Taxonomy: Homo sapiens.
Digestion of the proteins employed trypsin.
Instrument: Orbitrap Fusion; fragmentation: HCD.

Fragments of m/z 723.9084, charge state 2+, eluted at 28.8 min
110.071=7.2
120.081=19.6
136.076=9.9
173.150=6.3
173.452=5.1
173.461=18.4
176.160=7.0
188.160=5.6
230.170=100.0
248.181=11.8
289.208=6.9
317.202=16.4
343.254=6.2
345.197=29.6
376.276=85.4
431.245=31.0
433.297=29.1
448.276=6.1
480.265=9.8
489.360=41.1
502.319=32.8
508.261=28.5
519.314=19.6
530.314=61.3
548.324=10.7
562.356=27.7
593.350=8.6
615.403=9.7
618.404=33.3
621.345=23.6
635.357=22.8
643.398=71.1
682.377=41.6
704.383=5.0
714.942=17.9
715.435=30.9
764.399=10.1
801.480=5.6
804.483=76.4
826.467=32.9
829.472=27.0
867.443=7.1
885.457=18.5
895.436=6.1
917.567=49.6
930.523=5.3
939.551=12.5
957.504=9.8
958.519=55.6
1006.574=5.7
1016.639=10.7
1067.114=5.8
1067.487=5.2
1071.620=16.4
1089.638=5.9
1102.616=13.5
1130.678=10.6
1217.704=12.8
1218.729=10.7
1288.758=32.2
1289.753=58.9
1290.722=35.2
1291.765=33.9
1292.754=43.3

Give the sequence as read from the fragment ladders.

The 2+ precursor at m/z 723.9084 corresponds to a neutral mass of 1445.802 Da.

y fragments, read from the C-terminus, starting with one water and one proton (19.018):
y1 376.276: +357.258 = K(+229.16)
y2 562.356: +186.080 = W
y4 826.467: +264.111 = tentatively T + Y, order unknown
y5 939.551: +113.084 = L/I
y6 1102.616: +163.065 = Y
From the last y ion to the intact peptide (MH+): 344.19 = D with the terminal +229.16

Beginning at a proton (1.007), read the b ions from the N-terminus:
b1 345.197: +344.190 = D with the terminal +229.16
b2 508.261: +163.064 = Y
b3 621.345: +113.084 = L/I
b5 885.457: +264.112 = tentatively T + Y, order unknown
Delta mass, final b ion to full peptide (MH+ minus water): 543.34 = tentatively K(+229.16) + W, order unknown

Together the steps give [+229.1629]-DYL(264.112 Da)WK[+229.1629], with each open stretch written as its mass. Mass does not tell L from I, so L stands for either.

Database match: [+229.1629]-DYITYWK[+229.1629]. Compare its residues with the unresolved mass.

TY accounts for the 264.112 gap (calc. 264.111).
Whole peptide: calculated 1445.796 Da, measured 1445.802.

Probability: 0.98
Identified fragments:
y1 376.276
y2 562.356
y4 826.467
y5 939.551
y6 1102.616
b1 345.197
b2 508.261
b3 621.345
b5 885.457
b4-H2O 704.383
b5-H2O 867.443
a1 317.202
a2 480.265
a3 593.350
Imm-Y 136.076
whole tag 230.170
Probable second peptide in the scan: [+229.1629]-SNVIWEIK[+229.1629] [z=2] - b2 431.245, y2 489.360, b3 530.314, y3 618.404, b4 643.398, y4 804.483, b5 829.472, y5 917.567, b6 958.519, y6 1016.639, y7 1130.678